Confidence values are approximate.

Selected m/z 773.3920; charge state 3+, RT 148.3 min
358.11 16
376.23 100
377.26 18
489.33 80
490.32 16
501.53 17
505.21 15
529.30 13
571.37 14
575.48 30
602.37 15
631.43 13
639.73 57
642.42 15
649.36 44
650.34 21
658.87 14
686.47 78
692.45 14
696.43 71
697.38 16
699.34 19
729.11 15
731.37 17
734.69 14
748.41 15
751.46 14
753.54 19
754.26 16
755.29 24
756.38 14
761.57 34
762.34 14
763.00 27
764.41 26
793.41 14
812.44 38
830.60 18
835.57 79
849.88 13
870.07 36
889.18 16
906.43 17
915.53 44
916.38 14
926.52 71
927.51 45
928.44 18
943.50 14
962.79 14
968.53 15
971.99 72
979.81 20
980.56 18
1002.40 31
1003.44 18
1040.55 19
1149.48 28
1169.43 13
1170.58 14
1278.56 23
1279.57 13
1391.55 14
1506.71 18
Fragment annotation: 358.11 b1; 376.23 y1; 377.26 y1 iso1; 489.33 y2; 490.32 y2 iso1; 575.48 b8++; 639.73 b9++; 649.36 y3; 650.34 y3 iso1; 658.87 y8++; 696.43 b10++; 812.44 y4; 835.57 b12++; 906.43 b13-H2O++; 915.53 b13++; 971.99 b14++; 1002.40 b7; 1003.44 b7 iso1; 1040.55 y6; 1149.48 b8; 1278.56 b9; 1279.57 b9 iso1; 1391.55 b10; 1506.71 b11
First choice: (tmt)-QAEDSELFELDYC(cam)LK(tmt)
Probability: 0.99
Mods: a TMT 6/10/11-plex tag on the N-terminus, carbamidomethylation on C13 and a TMT 6/10/11-plex tag on K15 | Monoisotopic mass: 2317.1554 Da | Mass error: -0.5 ppm | Share of listed intensity explained: 52% | Bond coverage: 9 of 14 | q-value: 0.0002 | From protein: Insulin receptor (INSR, P06213) | Protein positions: 662-676 | Organism: Homo sapiens | Residues the ladder does not order: A2-L7

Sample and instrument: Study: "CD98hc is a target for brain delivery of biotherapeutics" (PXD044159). This sample is of Homo sapiens origin. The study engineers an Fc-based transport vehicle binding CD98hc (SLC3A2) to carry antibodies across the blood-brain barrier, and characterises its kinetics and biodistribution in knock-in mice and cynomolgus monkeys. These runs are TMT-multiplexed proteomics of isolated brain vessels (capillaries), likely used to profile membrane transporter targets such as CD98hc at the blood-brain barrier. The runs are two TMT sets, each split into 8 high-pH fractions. The protein sample was treated with trypsin for digestion. Instrument used: Orbitrap Fusion. Fragmentation used: CID. Fragment m/z values are accurate only to about 0.5.